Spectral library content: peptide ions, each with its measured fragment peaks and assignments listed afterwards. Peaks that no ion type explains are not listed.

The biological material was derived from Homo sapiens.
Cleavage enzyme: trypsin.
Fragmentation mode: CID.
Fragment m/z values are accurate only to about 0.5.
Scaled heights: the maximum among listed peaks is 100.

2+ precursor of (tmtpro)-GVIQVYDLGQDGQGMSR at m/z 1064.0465
362.39,17 <b1>
461.42,35 <b2>
574.56,33 <b3>
635.45,100 <y6>
636.42,42 <y6 13C>
702.63,46 <b4>
703.64,23 <b4 13C>
801.74,33 <b5>
802.84,17 <b5 13C>
935.60,22 <y9>
936.60,15 <y9 13C>
964.81,25 <b6>
965.79,15 <b6 13C>
1048.73,76 <y10>
1079.79,67 <b7>
1163.83,30 <y11>
1164.86,17 <y11 13C>
1192.92,20 <b8>
1193.99,18 <b8 13C>
1326.92,28 <y12>
1493.13,43 <b11>
1554.00,16 <y14>
1555.02,19 <y14 13C>
ID confidence: almost certain, 99%

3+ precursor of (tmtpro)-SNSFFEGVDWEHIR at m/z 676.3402
370.85,22 <y5^2 or b4^2>
425.38,25 <y3>
444.30,11 <b5^2>
477.88,15 <y7^2>
506.47,31 <y8^2 or b2>
537.30,19 <b7^2 or y4-NH3>
554.46,26 <y4>
561.91,12 <y9-H2O^2>
570.84,11 <y9^2>
575.42,13 <b3-H2O>
593.43,26 <b3>
644.42,25 <y10^2 or b9^2>
722.48,16 <b4-H2O or y5-H2O>
740.51,100 <y5 or b4>
855.50,60 <y6>
856.50,17 <y6 13C>
870.58,25 <b12^2 or b5-NH3>
887.62,24 <b5>
927.14,31 <b13^2>
954.59,13 <y7>
1011.58,46 <y8>
1012.62,12 <y8 13C>
1016.55,15 <b6>
1073.74,22 <b7>
1140.69,22 <y9>
1287.79,13 <y10 or b9>
ID confidence: almost certain, 99%

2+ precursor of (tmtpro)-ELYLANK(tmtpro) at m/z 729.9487
434.25,37 <b1>
451.36,45 <y1>
548.40,30 <y2-NH3>
565.38,43 <y2>
636.51,47 <y3>
721.23,100 <prec-H2O^2>
749.64,39 <y4>
823.59,61 <b4>
894.64,53 <b5>
912.69,34 <y5>
1025.67,45 <y6>
ID confidence: almost certain, 99%

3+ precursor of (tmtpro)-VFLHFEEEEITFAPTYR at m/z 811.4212
401.54,12 <b4^2>
475.00,7 <b5^2>
536.44,40 <y4>
537.36,12 <y4 13C>
539.45,10 <b6^2>
604.08,21 <b7^2>
607.44,31 <y5>
608.45,7 <y5 13C>
664.62,13 <b3>
665.63,4 <b3 13C>
668.69,27 <b8^2>
733.23,100 <b9^2>
754.59,29 <y6>
755.56,13 <y6 13C>
789.84,67 <b10^2>
801.72,5 <b4>
831.36,65 <b11-H2O^2>
840.38,31 <b11^2>
855.63,39 <y7>
856.65,16 <y7 13C>
904.85,38 <b12-H2O^2>
913.83,9 <b12^2>
949.41,48 <b13^2>
968.74,11 <y8>
969.68,9 <y8 13C>
1097.79,7 <y9>
1098.73,6 <y9 13C>
1226.90,5 <y10>
1227.87,4 <y10 13C>
1355.90,5 <y11>
1356.92,4 <y11 13C>
ID confidence: almost certain, 99%